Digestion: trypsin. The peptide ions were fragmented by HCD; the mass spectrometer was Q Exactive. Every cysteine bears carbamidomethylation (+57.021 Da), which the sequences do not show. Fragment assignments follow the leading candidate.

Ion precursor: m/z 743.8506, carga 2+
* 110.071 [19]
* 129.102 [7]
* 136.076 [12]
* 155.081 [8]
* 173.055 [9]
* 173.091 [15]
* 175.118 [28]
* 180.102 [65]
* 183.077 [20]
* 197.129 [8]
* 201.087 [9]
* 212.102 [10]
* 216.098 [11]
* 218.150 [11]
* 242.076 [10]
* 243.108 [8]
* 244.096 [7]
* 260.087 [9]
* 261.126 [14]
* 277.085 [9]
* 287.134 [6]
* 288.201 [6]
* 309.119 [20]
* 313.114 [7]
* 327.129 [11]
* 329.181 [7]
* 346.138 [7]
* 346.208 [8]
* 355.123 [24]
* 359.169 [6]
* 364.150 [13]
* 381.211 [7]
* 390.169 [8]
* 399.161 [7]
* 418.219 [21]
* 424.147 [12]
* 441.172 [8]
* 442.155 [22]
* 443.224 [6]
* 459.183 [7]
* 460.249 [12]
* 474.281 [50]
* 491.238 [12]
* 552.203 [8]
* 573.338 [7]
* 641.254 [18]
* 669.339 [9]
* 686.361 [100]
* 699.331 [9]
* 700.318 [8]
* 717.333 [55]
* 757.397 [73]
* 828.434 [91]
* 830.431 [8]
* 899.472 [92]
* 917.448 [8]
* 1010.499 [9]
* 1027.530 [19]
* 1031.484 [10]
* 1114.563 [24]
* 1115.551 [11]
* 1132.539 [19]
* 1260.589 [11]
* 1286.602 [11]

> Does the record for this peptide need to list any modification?
Negative.

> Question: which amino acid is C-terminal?
Arginine [R].

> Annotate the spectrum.
173.055 -> internal GD | 173.091 -> a(2) | 175.118 -> y(1) | 183.077 -> b(2)-H2O | 201.087 -> b(2) | 216.098 -> internal SQ | 242.076 -> internal GDS-H2O | 260.087 -> internal GDS | 287.134 -> internal SQA | 288.201 -> y(2) | 355.123 -> b(4)-H2O | 442.155 -> b(5)-H2O | 474.281 -> y(3) | 641.254 -> b(7)-H2O | 669.339 -> y(5)-NH3 | 686.361 -> y(5) | 757.397 -> y(6) | 828.434 -> y(7) | 899.472 -> y(8) | 1010.499 -> y(9)-NH3 | 1027.530 -> y(9) | 1114.563 -> y(10) | 1286.602 -> y(12)

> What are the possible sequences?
{"EAGDSQAAAPDWIR": "very strong, 99%"}

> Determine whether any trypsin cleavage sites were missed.
It has none.

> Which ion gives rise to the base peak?
mz=686.361; ion=y(5); description=the last 5 residues (PDWIR), charge 1+

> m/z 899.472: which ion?
The ion y(8) accounts for m/z 899.472: the last 8 residues (AAAPDWIR), charge 1+.

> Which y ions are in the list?
y1, y2, y3, y5, y6, y7, y8, y9, y10 and y12.